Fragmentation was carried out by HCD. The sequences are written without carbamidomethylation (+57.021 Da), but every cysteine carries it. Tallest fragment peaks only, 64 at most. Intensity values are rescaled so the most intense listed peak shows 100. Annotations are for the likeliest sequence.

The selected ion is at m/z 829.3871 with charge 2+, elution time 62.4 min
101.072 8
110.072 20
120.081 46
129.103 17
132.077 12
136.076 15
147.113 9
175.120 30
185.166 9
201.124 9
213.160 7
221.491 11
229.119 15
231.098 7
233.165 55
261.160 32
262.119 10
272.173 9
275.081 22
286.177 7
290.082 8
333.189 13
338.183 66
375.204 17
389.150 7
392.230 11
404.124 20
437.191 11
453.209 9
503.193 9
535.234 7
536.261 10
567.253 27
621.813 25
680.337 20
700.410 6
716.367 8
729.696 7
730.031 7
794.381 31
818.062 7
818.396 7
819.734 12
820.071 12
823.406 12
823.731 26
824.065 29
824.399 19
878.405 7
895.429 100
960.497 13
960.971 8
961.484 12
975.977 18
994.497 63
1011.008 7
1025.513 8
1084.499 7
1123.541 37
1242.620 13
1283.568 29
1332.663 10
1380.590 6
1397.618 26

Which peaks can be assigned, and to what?
y1 175.120
y2 338.183
y3 453.209
y4 567.253
y5 680.337
y6 794.381
y7 895.429
y8 994.497
y9 1123.541
y10 1283.568
y11 1397.618
b2 261.160
b3 375.204
b4 535.234
y7-NH3 878.405
y11-NH3 1380.590
a2 233.165
int VT 201.124
int EV 229.119
int FN 262.119
int NC 275.081
int CE 290.082
int CEV 389.150
int NCE 404.124
int NCEV 503.193
Imm-F 120.081
Imm-Y 136.076

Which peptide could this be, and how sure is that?
LFNCEVTNLNDYR
Confidence: 0.99

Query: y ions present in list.
y1, y2, y3, y4, y5, y6, y7, y8, y9, y10 and y11.